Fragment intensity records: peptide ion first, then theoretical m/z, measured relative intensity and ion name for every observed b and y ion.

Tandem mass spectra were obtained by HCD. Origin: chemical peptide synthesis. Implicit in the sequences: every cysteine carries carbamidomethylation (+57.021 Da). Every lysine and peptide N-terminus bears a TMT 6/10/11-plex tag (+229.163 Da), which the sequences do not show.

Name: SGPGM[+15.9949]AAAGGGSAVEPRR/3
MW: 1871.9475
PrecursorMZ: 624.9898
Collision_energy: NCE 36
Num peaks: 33
175.119 432 y1
214.640 999 y3++
317.202 81 b1
328.696 54 y5++
364.214 54 y6++
374.224 81 b2
407.730 54 y7++
428.273 243 y3
436.241 54 y8++
464.752 108 y9++
493.262 189 y10++
528.298 378 b4
528.781 162 y11++
557.315 81 y4
564.299 108 y12++
599.818 135 y13++
656.384 81 y5
675.333 216 b5
727.421 54 y6
746.370 189 b6
750.373 27 y16++
778.884 54 y17++
814.453 54 y7
817.408 162 b7
849.925 108 b17++
871.474 81 y8
888.445 54 b8
928.496 108 y9
945.466 27 b9
985.517 270 y10
1056.554 189 y11
1127.592 54 y12
1445.689 54 b15

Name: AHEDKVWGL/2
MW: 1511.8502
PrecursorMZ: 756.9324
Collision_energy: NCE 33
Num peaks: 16
301.207 350 b1
375.203 30 y3
438.266 160 b2
520.300 400 b5++
567.309 160 b3
569.835 999 b6++
606.832 170 y8++
662.874 789 b7++
682.336 599 b4
691.385 440 b8++
831.529 430 y5
946.556 150 y6
1039.594 20 b5
1075.599 140 y7
1138.662 40 b6
1212.657 210 y8

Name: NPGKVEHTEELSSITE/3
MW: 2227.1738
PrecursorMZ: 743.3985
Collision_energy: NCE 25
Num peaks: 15
148.060 191 y1
249.108 999 y2
344.213 85 b1
449.224 64 y4
536.256 64 y5
542.332 64 b6++
610.861 128 b7++
661.385 128 b8++
725.906 106 b9++
790.428 255 b10++
846.970 340 b11++
890.486 298 b12++
934.002 489 b13++
990.544 446 b14++
1041.068 85 b15++

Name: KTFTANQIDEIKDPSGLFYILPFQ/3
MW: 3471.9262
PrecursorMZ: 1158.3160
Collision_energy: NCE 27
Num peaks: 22
147.076 80 y1
294.145 80 y2
391.198 999 y3
504.282 250 y4
617.366 10 y5
625.369 20 b7++
681.911 30 b8++
739.424 30 b9++
780.429 20 y6
803.946 20 b10++
860.488 30 b11++
1039.117 60 b12++
1096.630 210 b13++
1097.603 40 y9
1188.672 20 b15++
1217.183 10 b16++
1273.725 40 b17++
1281.688 10 y11
1347.260 40 b18++
1428.791 50 b19++
1485.333 70 b20++
1541.875 180 b21++